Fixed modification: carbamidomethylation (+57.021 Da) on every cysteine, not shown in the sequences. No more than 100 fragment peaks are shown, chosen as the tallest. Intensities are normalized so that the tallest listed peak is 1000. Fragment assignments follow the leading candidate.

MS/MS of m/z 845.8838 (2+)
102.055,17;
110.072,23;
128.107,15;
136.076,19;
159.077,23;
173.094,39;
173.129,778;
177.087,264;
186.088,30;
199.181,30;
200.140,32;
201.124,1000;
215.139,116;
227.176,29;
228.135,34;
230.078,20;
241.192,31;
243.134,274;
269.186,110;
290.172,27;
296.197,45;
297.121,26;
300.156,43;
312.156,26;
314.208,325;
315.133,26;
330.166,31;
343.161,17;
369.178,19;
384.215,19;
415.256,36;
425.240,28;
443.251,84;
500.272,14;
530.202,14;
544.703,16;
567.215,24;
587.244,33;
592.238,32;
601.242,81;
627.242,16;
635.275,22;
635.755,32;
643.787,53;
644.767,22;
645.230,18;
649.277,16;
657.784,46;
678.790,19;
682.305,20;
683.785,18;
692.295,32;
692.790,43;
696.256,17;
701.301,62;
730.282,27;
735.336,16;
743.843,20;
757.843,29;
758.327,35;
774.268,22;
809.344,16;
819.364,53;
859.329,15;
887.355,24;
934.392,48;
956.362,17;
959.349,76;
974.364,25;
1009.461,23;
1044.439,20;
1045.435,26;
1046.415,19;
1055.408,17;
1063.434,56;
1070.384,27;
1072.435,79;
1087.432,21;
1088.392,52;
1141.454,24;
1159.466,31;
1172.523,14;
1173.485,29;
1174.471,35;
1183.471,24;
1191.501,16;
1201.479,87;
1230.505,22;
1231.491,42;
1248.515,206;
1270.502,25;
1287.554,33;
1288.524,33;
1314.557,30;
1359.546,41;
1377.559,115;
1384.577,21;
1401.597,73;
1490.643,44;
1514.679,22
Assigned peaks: 177.087 = y2, 290.172 = y3, 682.305 = y6, 819.364 = y7, 934.392 = y8, 1063.434 = y9, 1191.501 = y10, 1248.515 = y11, 1377.559 = y12, 1490.643 = y13, 201.124 = b2, 314.208 = b3, 443.251 = b4, 500.272 = b5, 1009.461 = b9, 1172.523 = b10, 643.787 = b11++, 1401.597 = b12, 701.301 = b12++, 1514.679 = b13, 757.843 = b13++, 159.077 = y2-H2O, 1046.415 = y9-NH3, 1173.485 = y10-H2O, 1174.471 = y10-NH3, 587.244 = y10-H2O++, 1230.505 = y11-H2O, 1231.491 = y11-NH3, 1359.546 = y12-H2O, 296.197 = b3-H2O, 425.240 = b4-H2O, 635.275 = b11-NH3++, 1384.577 = b12-NH3, 692.295 = b12-H2O++, 692.790 = b12-NH3++, 173.129 = a2, 415.256 = a4, 186.088 = internal GQ, 199.181 = internal LL-CO, 215.139 = internal LE-CO, 227.176 = internal LL, 230.078 = internal NN(deam), 243.134 = internal LE, 297.121 = internal EGQ-H2O, 300.156 = internal LEG, 315.133 = internal EGQ, 343.161 = internal NN(deam)L, 530.202 = internal DHYN, 102.055 = immonium E, 110.072 = immonium H, 136.076 = immonium Y
Best hit: SLLEGQEDHYNN(deam)LSA
Reliability: toss-up, 60%
Not ruled out: SLLEGQEDHYN(deam)NLSA (toss-up, 40%)
Protein's organism: Homo sapiens

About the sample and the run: The sample material stems from Homo sapiens. The sample: material: colorectal tissue, microdissected cells (FFPE); clinical group: adenoma. Fragmentation was carried out by HCD.